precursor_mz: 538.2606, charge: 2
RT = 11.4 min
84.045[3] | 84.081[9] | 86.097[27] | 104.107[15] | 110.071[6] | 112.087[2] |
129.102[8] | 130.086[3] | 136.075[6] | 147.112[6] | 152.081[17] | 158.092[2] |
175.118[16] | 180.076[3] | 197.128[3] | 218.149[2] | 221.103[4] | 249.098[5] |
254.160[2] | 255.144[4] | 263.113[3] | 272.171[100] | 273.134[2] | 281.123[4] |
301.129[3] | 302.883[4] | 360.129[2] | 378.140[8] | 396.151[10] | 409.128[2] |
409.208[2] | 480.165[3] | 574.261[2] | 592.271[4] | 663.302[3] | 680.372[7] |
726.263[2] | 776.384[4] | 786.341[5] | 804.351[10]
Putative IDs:
  (+42.01)-HTDPVPDPR - fairly confident, 85%
Elemental formula: C46H70N14O16; Calculated mass: 1074.5094 Da; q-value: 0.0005; Measured neutral mass: 1074.507 Da; Stretches of unproven order: P4-V5, P6-D7
Fragment assignments: imm(H) = 110.071, imm(R-NH3) = 112.087, a1 = 152.081, y1-NH3 = 158.092, y1 = 175.118, b1 = 180.076, internal-PV = 197.128, y2-H2O = 254.160, y2-NH3 = 255.144, b2-H2O = 263.113, y2 = 272.171, b2 = 281.123, b3-H2O = 378.140, b3 = 396.151, internal-DPVP = 409.208, b5-H2O = 574.261, b5 = 592.271, y6 = 680.372, b7-H2O = 786.341, b7 = 804.351

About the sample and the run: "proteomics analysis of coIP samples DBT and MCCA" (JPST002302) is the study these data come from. The sample analysed here came from Mus musculus. Recorded for this sample: treatment: anti-MCCA antibody pull-down. Protein cleavage by trypsin. The peptide ions were fragmented by HCD; the mass spectrometer was Q Exactive.